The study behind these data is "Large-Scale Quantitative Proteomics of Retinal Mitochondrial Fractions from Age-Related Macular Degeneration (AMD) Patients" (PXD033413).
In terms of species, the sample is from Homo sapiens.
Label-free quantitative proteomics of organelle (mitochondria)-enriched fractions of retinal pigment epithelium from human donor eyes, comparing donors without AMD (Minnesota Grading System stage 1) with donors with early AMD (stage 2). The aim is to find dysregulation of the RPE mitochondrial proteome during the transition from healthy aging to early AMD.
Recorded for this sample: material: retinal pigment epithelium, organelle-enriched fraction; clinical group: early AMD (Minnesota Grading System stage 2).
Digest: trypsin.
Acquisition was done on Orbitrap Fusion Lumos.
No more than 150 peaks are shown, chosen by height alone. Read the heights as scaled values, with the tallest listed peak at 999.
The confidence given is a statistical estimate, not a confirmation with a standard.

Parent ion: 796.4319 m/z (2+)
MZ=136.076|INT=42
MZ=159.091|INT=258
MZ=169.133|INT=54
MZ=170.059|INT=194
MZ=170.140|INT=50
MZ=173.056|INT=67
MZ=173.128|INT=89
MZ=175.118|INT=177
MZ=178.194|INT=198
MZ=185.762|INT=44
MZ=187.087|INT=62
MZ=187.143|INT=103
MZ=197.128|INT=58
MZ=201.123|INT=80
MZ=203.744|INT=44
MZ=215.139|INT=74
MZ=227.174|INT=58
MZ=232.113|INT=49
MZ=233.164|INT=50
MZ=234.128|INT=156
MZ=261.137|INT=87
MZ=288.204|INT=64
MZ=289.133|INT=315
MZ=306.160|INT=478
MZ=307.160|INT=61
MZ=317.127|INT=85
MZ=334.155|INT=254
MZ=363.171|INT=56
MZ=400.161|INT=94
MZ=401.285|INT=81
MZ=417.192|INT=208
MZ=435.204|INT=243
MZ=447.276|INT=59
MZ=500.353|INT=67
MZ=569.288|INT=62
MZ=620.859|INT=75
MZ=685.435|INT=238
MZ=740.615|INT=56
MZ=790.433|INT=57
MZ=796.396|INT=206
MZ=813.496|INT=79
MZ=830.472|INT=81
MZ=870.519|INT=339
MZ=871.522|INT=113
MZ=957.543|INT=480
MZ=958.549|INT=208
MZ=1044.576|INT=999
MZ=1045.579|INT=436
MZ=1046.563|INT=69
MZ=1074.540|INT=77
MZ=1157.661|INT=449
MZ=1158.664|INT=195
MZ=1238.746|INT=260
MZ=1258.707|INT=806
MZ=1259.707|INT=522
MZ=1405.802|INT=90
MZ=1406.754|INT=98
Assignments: 1044.576 -> y(10), 1258.707 -> y(12), 1259.707 -> y(12) 13C, 957.543 -> y(9), 306.160 -> a(2), 1157.661 -> y(11), 1045.579 -> y(10) 13C, 870.519 -> y(8), 159.091 -> imm W, 334.155 -> b(2), 435.204 -> b(3), 685.435 -> y(6), 417.192 -> b(3)-H2O, 958.549 -> y(9) 13C, 1158.664 -> y(11) 13C, 175.118 -> y(1), 871.522 -> y(8) 13C, 187.143 -> internal TL-CO, 1405.802 -> y(13), 173.128 -> internal LS-CO, 401.285 -> y(3), 201.123 -> internal LS, 813.496 -> y(7), 620.859 -> y(12)-H2O++, 215.139 -> internal TL, 500.353 -> y(4), 288.204 -> y(2), 307.160 -> a(2) 13C, 227.174 -> internal LL, 197.128 -> internal TL-H2O
Proposed peptides:
1. WFTLSSGQGQVLLR - almost certain, 99%
Theoretical neutral mass: 1590.8518 Da; Precursor mass error: -1.6 ppm; Intensity explained: 73%; Protein: Extended synaptotagmin-1 (ESYT1, Q9BSJ8); Protein positions: 894-907; Protein's organism: Homo sapiens; Measured neutral mass: 1590.849 Da; Order not fixed by the main ion series: G9-Q10